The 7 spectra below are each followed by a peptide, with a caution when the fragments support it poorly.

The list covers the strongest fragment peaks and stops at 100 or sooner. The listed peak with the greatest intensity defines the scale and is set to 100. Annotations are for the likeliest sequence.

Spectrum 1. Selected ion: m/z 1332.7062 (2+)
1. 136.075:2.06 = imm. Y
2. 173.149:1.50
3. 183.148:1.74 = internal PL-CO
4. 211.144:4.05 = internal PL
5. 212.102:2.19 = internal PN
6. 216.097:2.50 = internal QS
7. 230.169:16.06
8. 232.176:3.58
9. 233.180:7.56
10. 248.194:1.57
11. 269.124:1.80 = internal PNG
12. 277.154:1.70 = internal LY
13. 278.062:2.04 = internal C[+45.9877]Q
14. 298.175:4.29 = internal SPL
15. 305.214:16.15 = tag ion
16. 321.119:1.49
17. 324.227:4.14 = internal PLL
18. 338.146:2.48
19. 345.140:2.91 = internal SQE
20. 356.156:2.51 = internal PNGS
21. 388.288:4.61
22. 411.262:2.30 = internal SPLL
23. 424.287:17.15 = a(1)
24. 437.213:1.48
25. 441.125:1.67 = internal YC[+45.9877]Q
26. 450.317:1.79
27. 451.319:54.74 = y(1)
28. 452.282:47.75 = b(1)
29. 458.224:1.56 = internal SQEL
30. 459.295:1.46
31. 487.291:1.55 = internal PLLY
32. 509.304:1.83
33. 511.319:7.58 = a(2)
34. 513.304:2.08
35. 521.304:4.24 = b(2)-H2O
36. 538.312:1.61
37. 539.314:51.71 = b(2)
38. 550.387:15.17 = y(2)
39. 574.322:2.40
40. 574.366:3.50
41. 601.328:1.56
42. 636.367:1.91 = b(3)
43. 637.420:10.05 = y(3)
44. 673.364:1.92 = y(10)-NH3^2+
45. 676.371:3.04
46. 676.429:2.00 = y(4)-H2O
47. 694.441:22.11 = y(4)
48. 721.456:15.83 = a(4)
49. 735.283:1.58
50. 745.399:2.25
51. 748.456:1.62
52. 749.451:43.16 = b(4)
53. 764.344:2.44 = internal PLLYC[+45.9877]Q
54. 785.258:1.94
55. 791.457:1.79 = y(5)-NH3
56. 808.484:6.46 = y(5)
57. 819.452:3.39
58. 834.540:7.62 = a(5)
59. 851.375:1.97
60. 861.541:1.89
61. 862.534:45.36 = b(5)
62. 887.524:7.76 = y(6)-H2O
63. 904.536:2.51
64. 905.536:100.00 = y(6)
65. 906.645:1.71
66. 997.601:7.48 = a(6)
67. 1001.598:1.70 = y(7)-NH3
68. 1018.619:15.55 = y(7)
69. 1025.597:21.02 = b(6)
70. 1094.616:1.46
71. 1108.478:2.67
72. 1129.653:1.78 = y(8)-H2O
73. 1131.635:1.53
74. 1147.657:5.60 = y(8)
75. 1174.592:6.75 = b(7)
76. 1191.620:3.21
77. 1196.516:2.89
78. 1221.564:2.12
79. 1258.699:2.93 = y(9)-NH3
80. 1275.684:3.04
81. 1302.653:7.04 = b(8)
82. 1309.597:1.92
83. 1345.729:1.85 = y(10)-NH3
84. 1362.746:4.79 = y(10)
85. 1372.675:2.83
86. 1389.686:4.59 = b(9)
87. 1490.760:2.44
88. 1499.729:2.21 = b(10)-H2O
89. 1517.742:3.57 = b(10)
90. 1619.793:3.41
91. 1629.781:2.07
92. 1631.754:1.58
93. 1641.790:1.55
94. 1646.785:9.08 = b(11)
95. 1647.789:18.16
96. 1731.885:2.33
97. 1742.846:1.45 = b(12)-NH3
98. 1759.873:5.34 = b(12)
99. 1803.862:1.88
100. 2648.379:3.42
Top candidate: [+304.2071]-FSPLLYC[+45.9877]QSQELPNGSVK[+304.2071] (0.90)
Protein match: Na(+)/H(+) exchange regulatory cofactor NHE-RF3 (Pdzk1, Q9JIL4)

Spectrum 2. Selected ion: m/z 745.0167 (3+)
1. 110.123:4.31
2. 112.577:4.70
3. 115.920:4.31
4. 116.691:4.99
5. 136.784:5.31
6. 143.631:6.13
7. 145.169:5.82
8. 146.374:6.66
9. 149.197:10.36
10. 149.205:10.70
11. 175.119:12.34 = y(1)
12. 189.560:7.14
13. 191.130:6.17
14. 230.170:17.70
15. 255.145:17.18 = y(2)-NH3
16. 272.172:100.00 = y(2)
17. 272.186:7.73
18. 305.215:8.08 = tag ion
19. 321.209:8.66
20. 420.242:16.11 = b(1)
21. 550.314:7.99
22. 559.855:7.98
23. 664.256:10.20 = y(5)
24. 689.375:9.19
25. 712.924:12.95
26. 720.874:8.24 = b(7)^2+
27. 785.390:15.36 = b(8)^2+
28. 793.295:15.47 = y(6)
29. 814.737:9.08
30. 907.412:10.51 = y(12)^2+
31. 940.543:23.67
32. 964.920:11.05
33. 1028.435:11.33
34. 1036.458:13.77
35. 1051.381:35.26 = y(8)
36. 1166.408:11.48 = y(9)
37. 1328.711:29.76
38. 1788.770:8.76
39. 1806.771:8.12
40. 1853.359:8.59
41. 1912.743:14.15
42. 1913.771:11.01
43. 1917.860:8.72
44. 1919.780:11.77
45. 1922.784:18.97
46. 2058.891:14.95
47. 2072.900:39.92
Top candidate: [+304.2071]-DTNK[+304.2071]DEEEC[+45.9877]NEPR (0.90)
Protein match: E3 ubiquitin-protein ligase HECTD1 (Hectd1, Q69ZR2)

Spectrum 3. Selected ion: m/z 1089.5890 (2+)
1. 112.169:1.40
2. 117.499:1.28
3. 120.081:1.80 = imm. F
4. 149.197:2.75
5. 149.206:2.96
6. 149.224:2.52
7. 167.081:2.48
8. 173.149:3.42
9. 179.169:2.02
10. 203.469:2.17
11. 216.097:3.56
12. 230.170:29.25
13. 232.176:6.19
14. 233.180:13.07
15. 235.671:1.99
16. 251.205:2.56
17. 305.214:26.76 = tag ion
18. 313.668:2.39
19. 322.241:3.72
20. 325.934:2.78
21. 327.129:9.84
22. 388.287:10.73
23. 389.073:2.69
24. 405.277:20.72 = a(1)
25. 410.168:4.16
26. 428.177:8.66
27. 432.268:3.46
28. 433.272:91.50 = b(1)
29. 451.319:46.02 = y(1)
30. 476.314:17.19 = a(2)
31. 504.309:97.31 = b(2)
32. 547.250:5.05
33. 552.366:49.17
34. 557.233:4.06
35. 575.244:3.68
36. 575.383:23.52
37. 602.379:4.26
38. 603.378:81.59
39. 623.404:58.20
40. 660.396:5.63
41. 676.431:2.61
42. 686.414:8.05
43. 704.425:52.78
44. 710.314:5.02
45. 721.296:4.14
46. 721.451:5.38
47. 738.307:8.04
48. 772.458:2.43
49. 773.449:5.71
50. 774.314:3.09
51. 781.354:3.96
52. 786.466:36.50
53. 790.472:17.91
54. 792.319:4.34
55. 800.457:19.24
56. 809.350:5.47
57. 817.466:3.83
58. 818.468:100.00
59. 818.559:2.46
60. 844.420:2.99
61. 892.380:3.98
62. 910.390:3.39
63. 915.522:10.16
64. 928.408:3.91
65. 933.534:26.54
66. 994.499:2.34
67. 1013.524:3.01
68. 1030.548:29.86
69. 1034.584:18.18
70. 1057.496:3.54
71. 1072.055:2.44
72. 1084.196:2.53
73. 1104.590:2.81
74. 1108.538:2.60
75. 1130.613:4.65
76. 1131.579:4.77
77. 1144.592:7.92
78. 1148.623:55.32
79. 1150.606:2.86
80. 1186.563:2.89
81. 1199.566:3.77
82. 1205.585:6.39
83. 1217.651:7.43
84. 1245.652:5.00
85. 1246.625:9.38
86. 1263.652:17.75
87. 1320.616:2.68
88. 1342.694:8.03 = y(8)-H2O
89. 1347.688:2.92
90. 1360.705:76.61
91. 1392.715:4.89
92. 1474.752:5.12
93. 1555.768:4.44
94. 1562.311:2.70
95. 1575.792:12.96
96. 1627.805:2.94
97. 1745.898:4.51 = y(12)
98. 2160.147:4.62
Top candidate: (tmtpro)-QATGRFEEDFIEK(tmtpro) (0.45)

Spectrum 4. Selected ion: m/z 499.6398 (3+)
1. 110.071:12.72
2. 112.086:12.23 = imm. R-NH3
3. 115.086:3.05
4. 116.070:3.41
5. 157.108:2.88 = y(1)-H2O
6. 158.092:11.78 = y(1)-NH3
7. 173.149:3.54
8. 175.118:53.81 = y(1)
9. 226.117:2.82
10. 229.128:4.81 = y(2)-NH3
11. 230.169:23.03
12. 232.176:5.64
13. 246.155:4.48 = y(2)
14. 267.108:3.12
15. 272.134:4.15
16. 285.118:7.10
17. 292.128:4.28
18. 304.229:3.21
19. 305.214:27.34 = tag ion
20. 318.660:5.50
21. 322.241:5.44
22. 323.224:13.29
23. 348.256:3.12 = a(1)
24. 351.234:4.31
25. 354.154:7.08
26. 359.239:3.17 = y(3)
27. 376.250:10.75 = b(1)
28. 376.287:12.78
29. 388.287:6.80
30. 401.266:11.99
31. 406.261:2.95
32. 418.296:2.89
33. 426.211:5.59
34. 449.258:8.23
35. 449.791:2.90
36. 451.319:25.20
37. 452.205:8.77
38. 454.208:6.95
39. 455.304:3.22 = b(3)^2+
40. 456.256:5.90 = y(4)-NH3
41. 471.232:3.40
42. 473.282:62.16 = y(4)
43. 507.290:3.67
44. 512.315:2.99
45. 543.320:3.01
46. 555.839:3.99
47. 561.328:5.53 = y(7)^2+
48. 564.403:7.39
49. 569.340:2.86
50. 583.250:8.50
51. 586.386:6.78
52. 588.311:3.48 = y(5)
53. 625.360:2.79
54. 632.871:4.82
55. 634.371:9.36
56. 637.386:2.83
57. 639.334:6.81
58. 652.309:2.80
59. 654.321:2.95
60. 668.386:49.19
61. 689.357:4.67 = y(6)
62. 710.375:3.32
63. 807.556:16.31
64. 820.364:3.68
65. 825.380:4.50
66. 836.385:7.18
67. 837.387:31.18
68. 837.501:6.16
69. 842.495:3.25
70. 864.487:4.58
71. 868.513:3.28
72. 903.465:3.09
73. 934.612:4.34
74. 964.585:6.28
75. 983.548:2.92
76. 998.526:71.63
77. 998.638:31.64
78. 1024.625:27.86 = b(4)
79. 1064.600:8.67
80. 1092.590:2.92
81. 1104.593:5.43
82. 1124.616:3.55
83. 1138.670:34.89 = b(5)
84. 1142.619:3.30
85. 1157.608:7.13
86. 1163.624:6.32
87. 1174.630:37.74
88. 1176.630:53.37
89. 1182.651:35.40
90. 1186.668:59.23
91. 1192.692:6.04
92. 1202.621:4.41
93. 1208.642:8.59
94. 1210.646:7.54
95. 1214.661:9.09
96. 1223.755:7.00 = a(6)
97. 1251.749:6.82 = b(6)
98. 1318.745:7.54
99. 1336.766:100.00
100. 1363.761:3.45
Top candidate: (tmtpro)-AK(tmtpro)TDNIAR (0.99)
Mass error: +0.5 ppm | Protein match: Protein FAM98B (Fam98b, Q80VD1) | Stretches of unproven order: none

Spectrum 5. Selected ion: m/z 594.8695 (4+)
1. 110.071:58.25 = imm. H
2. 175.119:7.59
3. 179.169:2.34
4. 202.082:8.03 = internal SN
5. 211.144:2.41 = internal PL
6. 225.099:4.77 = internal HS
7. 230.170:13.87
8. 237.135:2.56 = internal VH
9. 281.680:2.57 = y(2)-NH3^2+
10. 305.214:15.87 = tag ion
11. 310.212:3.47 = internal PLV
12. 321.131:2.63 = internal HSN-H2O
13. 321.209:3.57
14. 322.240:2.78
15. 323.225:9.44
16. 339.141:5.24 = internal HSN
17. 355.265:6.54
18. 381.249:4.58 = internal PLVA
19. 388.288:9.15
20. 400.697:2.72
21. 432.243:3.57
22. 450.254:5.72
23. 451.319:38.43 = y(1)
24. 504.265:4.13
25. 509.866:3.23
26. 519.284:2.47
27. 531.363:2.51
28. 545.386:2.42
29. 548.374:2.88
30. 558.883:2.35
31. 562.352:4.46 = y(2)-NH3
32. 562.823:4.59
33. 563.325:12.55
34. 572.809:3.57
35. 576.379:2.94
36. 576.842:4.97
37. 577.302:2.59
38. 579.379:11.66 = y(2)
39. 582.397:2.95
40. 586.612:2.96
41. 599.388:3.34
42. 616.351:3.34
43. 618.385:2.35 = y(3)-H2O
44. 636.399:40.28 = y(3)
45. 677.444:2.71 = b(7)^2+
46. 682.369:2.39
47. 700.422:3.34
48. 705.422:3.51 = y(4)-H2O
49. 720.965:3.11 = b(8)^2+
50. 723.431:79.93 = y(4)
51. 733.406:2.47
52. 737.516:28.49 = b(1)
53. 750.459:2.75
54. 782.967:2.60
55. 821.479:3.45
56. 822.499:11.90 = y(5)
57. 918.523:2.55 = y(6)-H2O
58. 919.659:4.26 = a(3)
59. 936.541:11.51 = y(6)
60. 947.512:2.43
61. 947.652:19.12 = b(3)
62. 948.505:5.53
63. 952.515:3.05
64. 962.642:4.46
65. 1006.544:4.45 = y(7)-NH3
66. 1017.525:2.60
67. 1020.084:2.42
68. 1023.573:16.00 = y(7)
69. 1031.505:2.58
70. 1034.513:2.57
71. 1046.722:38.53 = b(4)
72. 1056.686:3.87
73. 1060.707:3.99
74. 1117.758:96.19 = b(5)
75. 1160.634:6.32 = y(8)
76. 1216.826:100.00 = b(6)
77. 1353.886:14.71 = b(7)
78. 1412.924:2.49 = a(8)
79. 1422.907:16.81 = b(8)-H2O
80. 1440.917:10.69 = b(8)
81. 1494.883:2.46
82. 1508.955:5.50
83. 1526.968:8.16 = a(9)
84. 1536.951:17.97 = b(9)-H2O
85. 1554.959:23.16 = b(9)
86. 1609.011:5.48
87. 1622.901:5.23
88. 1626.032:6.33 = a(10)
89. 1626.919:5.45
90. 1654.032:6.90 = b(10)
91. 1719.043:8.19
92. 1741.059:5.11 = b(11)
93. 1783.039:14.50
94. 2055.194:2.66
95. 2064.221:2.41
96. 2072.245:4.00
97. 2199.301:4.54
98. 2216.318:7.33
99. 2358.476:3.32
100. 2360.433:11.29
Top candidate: (tmtpro)-K(tmtpro)PLVAVHSNVSGQK(tmtpro) (0.99)
Mass error: +0.8 ppm | Protein match: Malonyl-CoA-acyl carrier protein transacylase, mitochondrial (Mcat, Q8R3F5) | Stretches of unproven order: P2-L3

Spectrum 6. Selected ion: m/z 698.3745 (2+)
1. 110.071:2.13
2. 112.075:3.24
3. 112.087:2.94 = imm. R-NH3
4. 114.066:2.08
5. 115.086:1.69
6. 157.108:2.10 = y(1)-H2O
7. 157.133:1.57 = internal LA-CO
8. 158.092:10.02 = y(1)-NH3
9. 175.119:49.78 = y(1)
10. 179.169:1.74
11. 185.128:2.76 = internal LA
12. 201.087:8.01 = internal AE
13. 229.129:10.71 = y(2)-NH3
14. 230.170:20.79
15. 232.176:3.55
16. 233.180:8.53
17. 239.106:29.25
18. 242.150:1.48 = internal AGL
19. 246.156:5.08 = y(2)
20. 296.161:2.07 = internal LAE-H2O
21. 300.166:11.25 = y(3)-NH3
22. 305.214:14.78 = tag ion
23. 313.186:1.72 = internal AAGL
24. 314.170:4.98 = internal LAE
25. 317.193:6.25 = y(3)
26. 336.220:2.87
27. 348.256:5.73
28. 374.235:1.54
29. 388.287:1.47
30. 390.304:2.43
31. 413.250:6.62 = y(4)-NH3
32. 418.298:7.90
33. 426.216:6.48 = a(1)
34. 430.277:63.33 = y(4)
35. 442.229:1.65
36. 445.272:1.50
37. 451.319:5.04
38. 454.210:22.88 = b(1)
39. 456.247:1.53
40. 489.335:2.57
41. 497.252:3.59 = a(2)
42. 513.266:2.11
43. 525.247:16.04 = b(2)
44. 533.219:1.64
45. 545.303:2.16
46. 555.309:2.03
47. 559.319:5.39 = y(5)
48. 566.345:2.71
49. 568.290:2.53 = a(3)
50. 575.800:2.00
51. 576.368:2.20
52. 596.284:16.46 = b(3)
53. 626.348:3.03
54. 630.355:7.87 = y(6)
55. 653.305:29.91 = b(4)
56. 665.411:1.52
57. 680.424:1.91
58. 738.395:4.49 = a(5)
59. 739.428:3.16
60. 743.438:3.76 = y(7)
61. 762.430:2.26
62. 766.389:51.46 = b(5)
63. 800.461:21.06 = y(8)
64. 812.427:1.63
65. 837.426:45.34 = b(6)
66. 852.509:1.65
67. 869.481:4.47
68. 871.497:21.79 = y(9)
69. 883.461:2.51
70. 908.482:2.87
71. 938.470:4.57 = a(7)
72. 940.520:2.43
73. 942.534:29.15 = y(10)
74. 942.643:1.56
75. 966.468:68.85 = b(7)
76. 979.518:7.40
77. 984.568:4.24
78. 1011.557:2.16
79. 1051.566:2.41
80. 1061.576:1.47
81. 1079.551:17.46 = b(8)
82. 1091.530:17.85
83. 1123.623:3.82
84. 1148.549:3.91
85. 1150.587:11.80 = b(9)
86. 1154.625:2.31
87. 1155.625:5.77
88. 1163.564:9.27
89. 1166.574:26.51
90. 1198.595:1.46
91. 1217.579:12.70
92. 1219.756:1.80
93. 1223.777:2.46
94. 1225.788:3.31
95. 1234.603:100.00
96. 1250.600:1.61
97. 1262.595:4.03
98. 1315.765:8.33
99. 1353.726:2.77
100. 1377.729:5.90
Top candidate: [+304.2071]-C[+45.9877]AAGLAELAAR (0.90)
Protein match: COP9 signalosome complex subunit 1 (Gps1, Q99LD4)

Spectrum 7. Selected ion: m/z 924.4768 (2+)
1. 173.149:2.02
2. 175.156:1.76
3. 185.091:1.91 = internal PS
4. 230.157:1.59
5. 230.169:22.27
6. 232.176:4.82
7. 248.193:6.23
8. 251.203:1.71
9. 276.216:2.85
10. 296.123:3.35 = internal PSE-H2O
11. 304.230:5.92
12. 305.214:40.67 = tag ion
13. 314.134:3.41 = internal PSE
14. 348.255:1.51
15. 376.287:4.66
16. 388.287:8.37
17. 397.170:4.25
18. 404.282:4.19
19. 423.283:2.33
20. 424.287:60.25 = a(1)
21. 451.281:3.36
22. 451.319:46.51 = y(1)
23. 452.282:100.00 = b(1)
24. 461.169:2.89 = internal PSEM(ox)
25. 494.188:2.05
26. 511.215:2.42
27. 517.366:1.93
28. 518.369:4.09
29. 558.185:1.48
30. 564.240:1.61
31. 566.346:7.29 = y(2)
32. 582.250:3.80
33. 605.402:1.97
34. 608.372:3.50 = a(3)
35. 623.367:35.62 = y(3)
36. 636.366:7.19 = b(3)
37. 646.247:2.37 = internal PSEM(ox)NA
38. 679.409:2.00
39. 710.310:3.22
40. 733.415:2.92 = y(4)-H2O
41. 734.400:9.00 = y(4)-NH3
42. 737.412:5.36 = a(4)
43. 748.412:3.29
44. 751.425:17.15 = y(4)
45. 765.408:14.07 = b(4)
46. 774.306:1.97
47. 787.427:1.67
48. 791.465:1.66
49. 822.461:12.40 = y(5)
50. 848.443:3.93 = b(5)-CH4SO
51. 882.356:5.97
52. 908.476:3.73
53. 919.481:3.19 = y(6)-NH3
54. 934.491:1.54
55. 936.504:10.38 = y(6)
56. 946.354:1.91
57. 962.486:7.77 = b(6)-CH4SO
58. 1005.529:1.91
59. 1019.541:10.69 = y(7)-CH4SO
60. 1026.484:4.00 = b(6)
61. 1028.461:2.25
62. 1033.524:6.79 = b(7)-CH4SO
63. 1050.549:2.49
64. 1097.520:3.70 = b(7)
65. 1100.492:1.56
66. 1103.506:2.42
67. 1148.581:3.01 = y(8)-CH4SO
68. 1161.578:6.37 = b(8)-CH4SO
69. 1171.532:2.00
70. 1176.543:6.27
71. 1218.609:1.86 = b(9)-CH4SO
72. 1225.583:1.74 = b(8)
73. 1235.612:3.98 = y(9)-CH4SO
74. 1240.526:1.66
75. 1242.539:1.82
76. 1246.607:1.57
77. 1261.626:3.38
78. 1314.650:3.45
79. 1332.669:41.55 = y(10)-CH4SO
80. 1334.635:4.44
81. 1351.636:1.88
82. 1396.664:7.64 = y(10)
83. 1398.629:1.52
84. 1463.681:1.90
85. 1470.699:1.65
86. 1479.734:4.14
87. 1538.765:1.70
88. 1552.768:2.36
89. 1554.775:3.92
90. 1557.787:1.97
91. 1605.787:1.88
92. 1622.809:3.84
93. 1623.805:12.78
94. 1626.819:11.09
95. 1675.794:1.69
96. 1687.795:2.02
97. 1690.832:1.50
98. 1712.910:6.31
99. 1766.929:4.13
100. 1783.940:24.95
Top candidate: (tmtpro)-FPSEM(ox)NAQGDK(tmtpro) (0.99)
Mass error: +0.5 ppm | Protein match: Testin (Tes, P47226) | Stretches of unproven order: P2-S3

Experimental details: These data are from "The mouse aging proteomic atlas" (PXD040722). Taxon: Mus musculus. The peptides come from proteins digested with trypsin. Note that the instrument was Orbitrap Fusion Lumos.